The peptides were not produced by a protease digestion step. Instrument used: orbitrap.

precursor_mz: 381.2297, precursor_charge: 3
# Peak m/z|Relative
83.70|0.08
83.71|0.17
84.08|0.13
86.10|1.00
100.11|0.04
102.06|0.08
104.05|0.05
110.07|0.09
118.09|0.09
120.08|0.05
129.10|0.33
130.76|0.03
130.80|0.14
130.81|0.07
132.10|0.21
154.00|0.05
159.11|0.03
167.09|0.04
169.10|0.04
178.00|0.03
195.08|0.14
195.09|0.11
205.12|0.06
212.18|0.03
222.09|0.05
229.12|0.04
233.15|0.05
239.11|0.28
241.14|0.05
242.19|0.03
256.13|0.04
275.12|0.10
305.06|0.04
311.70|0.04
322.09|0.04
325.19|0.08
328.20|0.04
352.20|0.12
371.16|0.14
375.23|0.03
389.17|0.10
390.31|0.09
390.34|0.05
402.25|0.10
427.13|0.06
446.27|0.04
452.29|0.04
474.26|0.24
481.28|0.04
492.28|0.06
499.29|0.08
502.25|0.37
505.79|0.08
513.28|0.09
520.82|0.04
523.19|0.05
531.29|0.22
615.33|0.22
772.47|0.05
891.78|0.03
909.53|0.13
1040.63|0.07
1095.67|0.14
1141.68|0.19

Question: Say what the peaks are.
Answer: 132.10: y1 +L, 233.15: y2 +T, 492.28: y4 +KM, 452.29: y8^2+, 1040.63: y9 +H, 520.82: y9^2+, 239.11: b2 +TH, 352.20: b3 +L, 909.53: b8, 505.79: b9^2+ +T, 772.47: y7-18, 446.27: b8-18^2+, 375.23: precursor-18^3+, 1141.68: precursor, 84.08: immonium K-17, 86.10: immonium L/I, 104.05: immonium M, 110.07: immonium H

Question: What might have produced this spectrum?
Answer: THLKAVKMTL (confidence 99%)

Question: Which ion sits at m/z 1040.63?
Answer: What appears at m/z 1040.63 is y9, namely the last 9 residues (HLKAVKMTL), charge 1+.

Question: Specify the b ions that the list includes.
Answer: b2, b3, b8 and b9.